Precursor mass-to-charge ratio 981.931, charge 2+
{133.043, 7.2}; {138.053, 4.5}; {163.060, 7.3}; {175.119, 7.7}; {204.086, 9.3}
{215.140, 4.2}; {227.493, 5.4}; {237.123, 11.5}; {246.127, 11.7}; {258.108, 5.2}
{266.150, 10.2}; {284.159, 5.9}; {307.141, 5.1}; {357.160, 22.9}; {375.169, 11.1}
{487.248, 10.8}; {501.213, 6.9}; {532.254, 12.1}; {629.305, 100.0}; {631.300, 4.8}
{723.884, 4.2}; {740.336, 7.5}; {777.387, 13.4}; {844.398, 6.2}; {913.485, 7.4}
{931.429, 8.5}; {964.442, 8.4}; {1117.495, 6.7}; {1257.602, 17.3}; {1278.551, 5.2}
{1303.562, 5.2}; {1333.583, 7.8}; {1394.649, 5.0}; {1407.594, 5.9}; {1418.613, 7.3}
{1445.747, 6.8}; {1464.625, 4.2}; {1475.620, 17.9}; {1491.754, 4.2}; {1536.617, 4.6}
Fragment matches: 307.141 y_2, 532.254 y_4, 629.305 y_5, 844.398 y_7, 931.429 y_8, 1117.495 y_9, 1303.562 y_11, 1418.613 y_12, 1475.620 y_13, 215.140 b_2, 375.169 b_3, 740.336 y_6-NH3, 357.160 b_3-H2O, 133.043 Imm-C(cam)
Candidate peptides:
* LTC[+57.0215]IGN[+0.9840]GEWSSQPPQC[+57.0215]K 0.98
Mods: carbamidomethylation on C3, deamidation on N6 and carbamidomethylation on C16
Molecular formula: C82H127N23O29S2
Calculated mass: 1961.8611 Da
Bonds covered: 11 of 16
Order not shown by the fragments: L1-T2, G7-E8, S11-Q12, P14-Q15, C16-K17

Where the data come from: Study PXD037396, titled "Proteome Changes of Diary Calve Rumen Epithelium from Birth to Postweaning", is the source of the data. organism=Bos taurus. Experimental condition: strain: Holstein; material: rumen epithelium. The peptides result from digestion with trypsin. The instrument was Q Exactive HF, and the fragmentation method was HCD.